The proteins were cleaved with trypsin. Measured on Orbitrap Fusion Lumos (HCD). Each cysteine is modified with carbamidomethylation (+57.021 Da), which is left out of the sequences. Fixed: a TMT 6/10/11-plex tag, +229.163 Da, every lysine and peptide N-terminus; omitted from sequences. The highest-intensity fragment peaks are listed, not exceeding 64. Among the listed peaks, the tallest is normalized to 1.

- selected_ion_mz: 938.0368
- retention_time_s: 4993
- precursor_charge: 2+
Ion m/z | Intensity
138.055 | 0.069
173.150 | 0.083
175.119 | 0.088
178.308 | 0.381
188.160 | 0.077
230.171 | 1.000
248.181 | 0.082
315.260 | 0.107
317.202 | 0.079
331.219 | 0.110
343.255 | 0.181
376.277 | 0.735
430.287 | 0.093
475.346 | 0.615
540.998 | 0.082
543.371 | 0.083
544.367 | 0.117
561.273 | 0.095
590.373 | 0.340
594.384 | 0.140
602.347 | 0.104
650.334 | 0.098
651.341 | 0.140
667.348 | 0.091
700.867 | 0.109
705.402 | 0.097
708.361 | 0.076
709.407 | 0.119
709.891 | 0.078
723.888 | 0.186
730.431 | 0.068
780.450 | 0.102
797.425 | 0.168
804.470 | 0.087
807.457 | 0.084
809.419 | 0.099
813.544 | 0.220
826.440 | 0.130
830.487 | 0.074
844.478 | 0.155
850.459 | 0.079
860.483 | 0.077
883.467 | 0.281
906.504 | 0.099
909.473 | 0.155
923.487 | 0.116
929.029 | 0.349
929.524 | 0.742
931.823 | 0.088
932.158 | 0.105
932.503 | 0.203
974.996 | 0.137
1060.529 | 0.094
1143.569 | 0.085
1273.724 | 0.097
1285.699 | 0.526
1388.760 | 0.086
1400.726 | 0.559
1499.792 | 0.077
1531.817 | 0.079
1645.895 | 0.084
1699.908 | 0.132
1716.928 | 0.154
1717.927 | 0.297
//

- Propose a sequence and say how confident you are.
  TRDLENLVDDVK (prob. 99%)

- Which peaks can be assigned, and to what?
  376.277 y(1); 475.346 y(2); 590.373 y(3); 705.402 y(4); 804.470 y(5); 1273.724 y(9); 1388.760 y(10); 331.219 b(1); 602.347 b(3); 844.478 b(5); 1285.699 b(9); 1400.726 b(10); 700.867 b(10)++; 1499.792 b(11); 929.029 precursor-H2O++; 929.524 precursor-NH3++; 230.171 cleaved tag

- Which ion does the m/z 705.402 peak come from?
  Peak at m/z 705.402, assigned y(4): the last 4 residues (DDVK), charge 1+.

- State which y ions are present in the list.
  y1, y2, y3, y4, y5, y9 and y10.

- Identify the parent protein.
  AT5G14540 protein (At5g14540, B9DHK3), residues 159 to 170; the same sequence is also encoded elsewhere (other genes: 2).

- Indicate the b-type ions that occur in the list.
  b1, b3, b5, b9, b10 and b11.